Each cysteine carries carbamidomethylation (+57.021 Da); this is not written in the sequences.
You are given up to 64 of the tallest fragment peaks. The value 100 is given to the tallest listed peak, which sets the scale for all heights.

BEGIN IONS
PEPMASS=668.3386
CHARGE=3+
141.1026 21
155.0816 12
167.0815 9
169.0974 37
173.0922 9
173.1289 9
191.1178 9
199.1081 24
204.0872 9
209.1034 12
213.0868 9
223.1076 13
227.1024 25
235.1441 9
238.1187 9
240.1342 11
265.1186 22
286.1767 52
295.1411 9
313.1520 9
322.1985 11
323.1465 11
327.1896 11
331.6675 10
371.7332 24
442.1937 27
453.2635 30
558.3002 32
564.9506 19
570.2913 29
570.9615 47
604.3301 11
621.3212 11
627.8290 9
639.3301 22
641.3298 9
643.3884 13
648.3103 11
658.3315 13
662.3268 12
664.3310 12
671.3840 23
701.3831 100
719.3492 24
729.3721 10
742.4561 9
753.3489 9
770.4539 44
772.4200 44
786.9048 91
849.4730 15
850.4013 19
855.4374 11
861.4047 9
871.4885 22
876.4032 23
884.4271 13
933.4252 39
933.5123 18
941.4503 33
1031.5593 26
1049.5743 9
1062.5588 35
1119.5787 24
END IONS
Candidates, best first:
- GTDRKIVYEGPELNHAFG [near certain]
Mods: none | Molecular formula: C89H135N25O28 | Mass error: +1.6 ppm | Intensity explained: 31% | Bond coverage: 10 of 17 | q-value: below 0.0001 | Protein match: Prolow-density lipoprotein receptor-related protein 1 (Lrp1, Q91ZX7) | Protein positions: 731-748 | Protein's organism: Mus musculus | Stretches of unproven order: G1-K5, P11-E12, L13-N14, F17-G18
Annotation: 223.11 is y2, 323.15 is internal NHA, 327.19 is b6-H2O²⁺, 558.30 is b5, 643.39 is a6, 658.33 is y6, 662.33 is internal PELNHA, 664.33 is b12-H2O²⁺, 671.38 is b6, 742.46 is a7, 770.45 is b7, 786.90 is b14²⁺, 855.44 is b15²⁺, 884.43 is y8, 933.51 is b8, 941.45 is y9, 1062.56 is b9, 1119.58 is b10

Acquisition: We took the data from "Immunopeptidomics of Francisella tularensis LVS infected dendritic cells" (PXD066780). MHC-II (I-Ab) complexes were immunoprecipitated with Y-3P antibody, acid-eluted and cleaned by SCX and C18 solid-phase extraction. Bacterial pellets were lysed in SDC and digested with Lys-C/trypsin. Nano-LC C18 reversed phase with positive-mode HCD DDA on a Q Exactive. There was no protease digestion in this experiment. The mass spectrometer used for acquisition was Q Exactive.